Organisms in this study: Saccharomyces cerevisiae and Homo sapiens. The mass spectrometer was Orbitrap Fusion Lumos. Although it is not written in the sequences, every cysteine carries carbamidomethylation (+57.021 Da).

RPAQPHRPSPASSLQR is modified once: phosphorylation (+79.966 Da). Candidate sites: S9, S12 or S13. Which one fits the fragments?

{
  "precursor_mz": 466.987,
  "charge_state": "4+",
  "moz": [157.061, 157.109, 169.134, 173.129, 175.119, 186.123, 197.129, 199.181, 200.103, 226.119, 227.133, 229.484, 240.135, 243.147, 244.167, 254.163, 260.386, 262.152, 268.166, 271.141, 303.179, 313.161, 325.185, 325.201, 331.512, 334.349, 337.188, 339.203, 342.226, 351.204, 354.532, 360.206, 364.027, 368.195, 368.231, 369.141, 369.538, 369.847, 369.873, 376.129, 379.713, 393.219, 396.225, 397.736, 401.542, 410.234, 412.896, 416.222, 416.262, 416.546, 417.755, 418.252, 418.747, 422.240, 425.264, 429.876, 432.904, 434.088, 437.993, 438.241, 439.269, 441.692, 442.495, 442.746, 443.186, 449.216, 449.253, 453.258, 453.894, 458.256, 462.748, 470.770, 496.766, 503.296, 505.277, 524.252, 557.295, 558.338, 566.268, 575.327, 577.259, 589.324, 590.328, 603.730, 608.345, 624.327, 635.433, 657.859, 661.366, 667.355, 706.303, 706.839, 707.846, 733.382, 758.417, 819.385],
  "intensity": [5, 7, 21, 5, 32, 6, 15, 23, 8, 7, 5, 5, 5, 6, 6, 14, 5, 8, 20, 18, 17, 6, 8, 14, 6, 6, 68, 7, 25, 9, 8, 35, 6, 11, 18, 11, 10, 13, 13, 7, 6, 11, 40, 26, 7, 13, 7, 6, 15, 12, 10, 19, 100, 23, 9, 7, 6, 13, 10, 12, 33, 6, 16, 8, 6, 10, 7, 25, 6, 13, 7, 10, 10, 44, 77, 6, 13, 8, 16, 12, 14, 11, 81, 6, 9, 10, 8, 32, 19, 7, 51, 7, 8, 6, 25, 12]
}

ion(s): y5 at 590.328, y6 at 661.366 and y7 at 758.417 | fits: S9 | does not fit: S12. y4 at 503.296, y5 at 590.328 and y7 at 758.417 will fit S9 but will not fit S13. RPAQPHRPS[Phospho]PASSLQR, with S9 as the site.

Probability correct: 99%
Fragment assignments: y1 (175.119); y2 (303.179); y3 (416.262); y4 (503.296); y5 (590.328); y6 (661.366); y7 (758.417); y7++ (379.713); y12++ (706.839); b2 (254.163); b3 (325.201); b4 (453.258); b4++ (227.133); b7++ (422.240); b8++ (470.770); b9+++ (369.847); y1-H2O (157.109); y4-H2O++ (243.147); y12-H3PO4++ (657.859); b9-H3PO4++ (505.277); b11-H3PO4++ (589.324); a4 (425.264); parent-H3PO4++++ (442.495); SSLQ internal (416.222); parent-H3PO4++++ M+1 (442.746)